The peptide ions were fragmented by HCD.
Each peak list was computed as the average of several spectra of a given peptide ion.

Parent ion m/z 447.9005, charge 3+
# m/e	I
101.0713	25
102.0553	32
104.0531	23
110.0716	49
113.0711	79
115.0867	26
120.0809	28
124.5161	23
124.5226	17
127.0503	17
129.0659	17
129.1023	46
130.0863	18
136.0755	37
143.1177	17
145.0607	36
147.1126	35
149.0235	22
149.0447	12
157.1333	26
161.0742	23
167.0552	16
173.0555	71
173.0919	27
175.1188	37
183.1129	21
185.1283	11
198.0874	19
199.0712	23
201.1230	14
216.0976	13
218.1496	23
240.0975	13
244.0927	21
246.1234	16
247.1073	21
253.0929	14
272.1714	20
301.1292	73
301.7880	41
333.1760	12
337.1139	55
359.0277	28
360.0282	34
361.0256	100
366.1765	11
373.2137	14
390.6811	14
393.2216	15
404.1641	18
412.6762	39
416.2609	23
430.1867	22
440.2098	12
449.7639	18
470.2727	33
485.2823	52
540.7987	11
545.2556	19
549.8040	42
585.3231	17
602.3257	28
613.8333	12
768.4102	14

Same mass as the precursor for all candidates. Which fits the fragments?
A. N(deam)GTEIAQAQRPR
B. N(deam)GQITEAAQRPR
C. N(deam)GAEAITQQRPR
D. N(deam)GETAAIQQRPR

C, i.e. N(deam)GAEAITQQRPR.

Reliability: firm
Fragment annotation: {"b2": 173.0555, "y8^2": 485.2823, "y9^2": 549.8040, "y1": 175.1188, "a2": 145.0607, "immonium E": 102.0553, "immonium Q": 101.0713, "b3": 244.0927, "y2": 272.1714, "y7^2": 449.7639, "y10^2": 585.3231, "y6^2": 393.2216, "y6-NH3": 768.4102, "a3": 216.0976, "y11^2": 613.8333, "y9-H2O^2": 540.7987}